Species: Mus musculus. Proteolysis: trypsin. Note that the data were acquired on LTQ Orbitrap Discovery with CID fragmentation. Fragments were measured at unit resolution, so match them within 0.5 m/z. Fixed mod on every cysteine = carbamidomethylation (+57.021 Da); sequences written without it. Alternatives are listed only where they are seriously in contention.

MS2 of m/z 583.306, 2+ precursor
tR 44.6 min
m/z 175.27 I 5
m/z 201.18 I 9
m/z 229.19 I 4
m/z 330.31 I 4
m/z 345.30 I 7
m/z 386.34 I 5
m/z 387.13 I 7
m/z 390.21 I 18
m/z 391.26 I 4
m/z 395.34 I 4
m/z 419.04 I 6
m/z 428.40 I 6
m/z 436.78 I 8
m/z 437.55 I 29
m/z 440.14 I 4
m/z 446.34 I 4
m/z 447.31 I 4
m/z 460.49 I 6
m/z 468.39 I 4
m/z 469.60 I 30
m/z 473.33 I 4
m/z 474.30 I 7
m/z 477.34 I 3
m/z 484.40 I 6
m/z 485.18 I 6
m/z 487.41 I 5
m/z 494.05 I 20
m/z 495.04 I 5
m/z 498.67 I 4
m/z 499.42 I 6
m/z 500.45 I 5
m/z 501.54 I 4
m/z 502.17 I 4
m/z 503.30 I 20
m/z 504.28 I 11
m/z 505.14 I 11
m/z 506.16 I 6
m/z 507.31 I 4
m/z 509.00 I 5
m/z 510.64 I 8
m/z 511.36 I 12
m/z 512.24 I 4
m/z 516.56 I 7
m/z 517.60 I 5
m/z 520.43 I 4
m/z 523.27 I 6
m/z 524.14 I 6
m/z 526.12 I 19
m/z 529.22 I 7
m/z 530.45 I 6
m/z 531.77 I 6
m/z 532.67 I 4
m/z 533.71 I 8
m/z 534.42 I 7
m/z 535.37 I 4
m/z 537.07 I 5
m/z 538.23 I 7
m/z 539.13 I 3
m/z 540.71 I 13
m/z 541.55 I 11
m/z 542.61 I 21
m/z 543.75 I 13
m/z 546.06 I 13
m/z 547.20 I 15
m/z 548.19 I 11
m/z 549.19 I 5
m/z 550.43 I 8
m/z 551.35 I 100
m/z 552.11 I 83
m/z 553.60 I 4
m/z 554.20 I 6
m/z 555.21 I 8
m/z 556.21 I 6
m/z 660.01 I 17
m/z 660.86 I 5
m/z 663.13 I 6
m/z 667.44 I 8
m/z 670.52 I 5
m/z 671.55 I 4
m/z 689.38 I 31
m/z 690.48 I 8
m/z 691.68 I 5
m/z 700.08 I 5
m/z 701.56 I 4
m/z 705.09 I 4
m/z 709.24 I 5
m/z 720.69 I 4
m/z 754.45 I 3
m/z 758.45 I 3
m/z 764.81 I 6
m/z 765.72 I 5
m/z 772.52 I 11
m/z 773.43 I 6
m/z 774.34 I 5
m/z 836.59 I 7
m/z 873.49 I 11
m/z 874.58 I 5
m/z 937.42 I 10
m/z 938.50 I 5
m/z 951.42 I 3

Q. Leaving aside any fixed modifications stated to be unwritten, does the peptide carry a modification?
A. Yes, the peptide has oxidation on M4.

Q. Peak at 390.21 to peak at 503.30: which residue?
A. Gap 113.09: leucine or isoleucine (L/I), residue mass 113.08.

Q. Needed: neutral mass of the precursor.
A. That works out to 1164.597 Da: (m/z − 1.00728) × 2.

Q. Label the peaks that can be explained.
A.
390.21	y3 +SKR
503.30	y4 +L
689.38	y5 +W
937.42	y7 +TM[Oxidation]
469.60	y7²⁺
526.12	y8²⁺ +I
229.19	b2 +DI
201.18	a2
391.26	y3 isotope
690.48	y5 isotope
938.50	y7 isotope

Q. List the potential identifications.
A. DITM[Oxidation]WLSKR (very high)

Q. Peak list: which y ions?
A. y3, y4, y5, y7 and y8.

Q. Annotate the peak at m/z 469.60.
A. You are looking at y7²⁺ at m/z 469.60, which corresponds to the last 7 residues (TMWLSKR), charge 2+.

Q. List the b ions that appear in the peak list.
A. b2.

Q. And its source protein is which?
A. Ryanodine receptor 2 (Ryr2, E9Q401), residues 1246 to 1254.